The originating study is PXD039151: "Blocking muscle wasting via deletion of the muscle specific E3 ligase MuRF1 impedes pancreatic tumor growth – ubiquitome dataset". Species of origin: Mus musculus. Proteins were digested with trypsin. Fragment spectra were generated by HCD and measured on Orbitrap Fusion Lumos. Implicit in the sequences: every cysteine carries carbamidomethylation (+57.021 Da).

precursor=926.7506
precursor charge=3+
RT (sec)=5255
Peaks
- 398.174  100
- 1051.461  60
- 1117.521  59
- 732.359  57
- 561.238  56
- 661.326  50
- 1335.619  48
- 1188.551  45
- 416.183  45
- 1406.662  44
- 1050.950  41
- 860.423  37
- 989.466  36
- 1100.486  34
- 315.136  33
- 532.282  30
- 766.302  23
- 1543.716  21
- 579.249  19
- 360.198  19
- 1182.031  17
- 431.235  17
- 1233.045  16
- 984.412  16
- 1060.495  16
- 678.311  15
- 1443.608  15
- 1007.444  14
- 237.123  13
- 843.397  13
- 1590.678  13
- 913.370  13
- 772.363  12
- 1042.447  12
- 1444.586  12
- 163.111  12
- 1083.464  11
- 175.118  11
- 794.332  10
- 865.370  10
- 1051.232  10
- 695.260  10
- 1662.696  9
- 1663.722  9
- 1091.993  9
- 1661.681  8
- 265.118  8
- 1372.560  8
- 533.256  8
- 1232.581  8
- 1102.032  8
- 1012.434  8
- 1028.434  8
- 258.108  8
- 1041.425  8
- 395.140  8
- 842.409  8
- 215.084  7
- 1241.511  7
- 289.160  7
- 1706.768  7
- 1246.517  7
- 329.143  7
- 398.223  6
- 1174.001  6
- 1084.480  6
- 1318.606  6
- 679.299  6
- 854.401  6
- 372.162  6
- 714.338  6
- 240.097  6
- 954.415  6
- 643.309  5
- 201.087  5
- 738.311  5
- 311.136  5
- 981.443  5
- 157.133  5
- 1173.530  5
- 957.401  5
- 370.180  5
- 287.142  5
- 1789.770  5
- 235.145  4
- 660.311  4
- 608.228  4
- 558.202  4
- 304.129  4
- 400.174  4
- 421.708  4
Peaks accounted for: none made
Call: unassigned
Neutral mass: 2777.230 Da